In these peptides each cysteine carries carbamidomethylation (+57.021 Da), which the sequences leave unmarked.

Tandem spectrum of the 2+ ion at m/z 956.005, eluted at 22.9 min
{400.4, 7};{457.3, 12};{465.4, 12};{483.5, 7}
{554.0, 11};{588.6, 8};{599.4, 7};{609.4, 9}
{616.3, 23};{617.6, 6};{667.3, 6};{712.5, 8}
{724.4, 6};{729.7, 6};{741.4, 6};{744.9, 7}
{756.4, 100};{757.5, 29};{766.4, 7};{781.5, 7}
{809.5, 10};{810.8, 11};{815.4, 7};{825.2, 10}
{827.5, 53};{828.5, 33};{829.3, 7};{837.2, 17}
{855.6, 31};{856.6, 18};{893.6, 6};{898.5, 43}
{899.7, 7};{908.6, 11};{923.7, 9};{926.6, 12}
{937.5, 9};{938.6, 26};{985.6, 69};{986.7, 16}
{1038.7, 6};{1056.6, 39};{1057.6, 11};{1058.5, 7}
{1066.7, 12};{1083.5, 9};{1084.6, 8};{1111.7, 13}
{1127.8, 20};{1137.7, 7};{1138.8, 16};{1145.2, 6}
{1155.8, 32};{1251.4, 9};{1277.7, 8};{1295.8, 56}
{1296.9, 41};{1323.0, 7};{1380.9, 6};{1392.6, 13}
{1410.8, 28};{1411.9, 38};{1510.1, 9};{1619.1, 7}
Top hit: TAASAVDPAAASAAPAGLTAAR
Reliability: firm
Share of listed intensity explained: 68%; Bonds covered: 10 of 21; Cleavage: one end was not made by the enzyme; Residues whose order the peaks leave open: T1-A5, P8-A9, P15-G17, L18-R22
Fragment annotation:
ion	m/z
y4-H2O	400.4
b6-H2O	483.5
b7-NH3	599.4
b7	616.3
y8	756.4
y8 isotope	757.5
b9-H2O	766.4
y9-H2O	809.5
y9	827.5
y9 isotope	828.5
b10	855.6
b10 isotope	856.6
y10	898.5
b11-H2O	908.6
b11	926.6
y11	985.6
y11 isotope	986.7
y12-H2O	1038.7
y12	1056.6
y12 isotope	1057.6
b13-H2O	1066.7
y13	1127.8
b14-H2O	1137.7
b14	1155.8
y15-H2O	1277.7
y15	1295.8
y15 isotope	1296.9
b17	1380.9
y16	1410.8
y17	1510.1

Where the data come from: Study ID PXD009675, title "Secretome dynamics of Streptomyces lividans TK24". Sample species: Streptomyces lividans TK24. The study follows how the secreted proteome of Streptomyces lividans TK24 changes with growth medium and growth phase. Cultures were grown in minimal medium, minimal medium with casamino acids, nutrient broth or phage medium. Culture supernatants were sampled in mid-log, late-log and stationary phase, with biological replicates. Conditions of this sample: strain: TK24; material: culture supernatant (secretome); medium: minimal medium; time: late-log exponential phase; method: in-solution digestion. The protease used was trypsin. Peptide fragmentation: CID. Low-resolution MS/MS; allow 0.5 m/z on fragment masses.